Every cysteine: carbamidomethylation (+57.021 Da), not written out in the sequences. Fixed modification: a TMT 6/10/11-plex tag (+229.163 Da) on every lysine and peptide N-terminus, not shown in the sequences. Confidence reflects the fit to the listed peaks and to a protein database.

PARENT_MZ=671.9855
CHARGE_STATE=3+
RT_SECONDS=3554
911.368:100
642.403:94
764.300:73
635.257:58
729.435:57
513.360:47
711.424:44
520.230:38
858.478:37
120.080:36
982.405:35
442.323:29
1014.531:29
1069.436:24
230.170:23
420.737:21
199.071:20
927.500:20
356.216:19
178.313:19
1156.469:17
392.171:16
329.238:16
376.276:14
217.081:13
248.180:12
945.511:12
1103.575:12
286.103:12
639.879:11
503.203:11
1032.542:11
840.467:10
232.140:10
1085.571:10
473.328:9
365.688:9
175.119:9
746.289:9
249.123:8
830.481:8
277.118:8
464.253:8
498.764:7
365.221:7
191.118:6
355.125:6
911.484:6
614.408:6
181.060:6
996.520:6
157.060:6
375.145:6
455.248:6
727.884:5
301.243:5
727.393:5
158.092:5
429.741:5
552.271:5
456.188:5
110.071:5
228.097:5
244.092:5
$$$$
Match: VLAESESSAFEDQCGR
Probability: 0.99
Modified residues: only the fixed ones
Molecular formula: C80[13C]4H133N22[15N]O32S
Monoisotopic mass: 2012.9312 Da
Precursor error: +1.7 ppm
Intensity explained: 82%
Cleavages seen: 15 of 15
Precursor neutral mass: 2012.935 Da
Stretches of unproven order: none
What each peak is: y7 at 911.368; b4 at 642.403; y6 at 764.300; y5 at 635.257; b5 at 729.435; b3 at 513.360; b5-H2O at 711.424; y4 at 520.230; b6 at 858.478; Imm-F at 120.080; y8 at 982.405; b2 at 442.323; b8-H2O at 1014.531; y9 at 1069.436; cleaved tag at 230.170; int ES-H2O at 199.071; b7-H2O at 927.500; y10 at 1156.469; y3 at 392.171; b1 at 329.238; int ES at 217.081; b7 at 945.511; b9 at 1103.575; y4-NH3 at 503.203; b8 at 1032.542; b6-H2O at 840.467; y2 at 232.140; b9-H2O at 1085.571; y1 at 175.119; y6-H2O at 746.289; int FE-CO at 249.123; a6 at 830.481; int FE at 277.118; a4 at 614.408; y3-NH3 at 375.145; a1 at 301.243; y1-NH3 at 158.092; y7++ at 456.188; int DQ at 244.092

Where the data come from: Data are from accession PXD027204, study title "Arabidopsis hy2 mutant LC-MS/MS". Species: Arabidopsis thaliana. Sample conditions: strain: Col-4; material: seedlings; genotype: wild type; medium: half-strength Murashige and Skoog, 1% sucrose, agar; fraction: 5. Protease for the digest: trypsin. These are HCD spectra acquired on Orbitrap Fusion Lumos.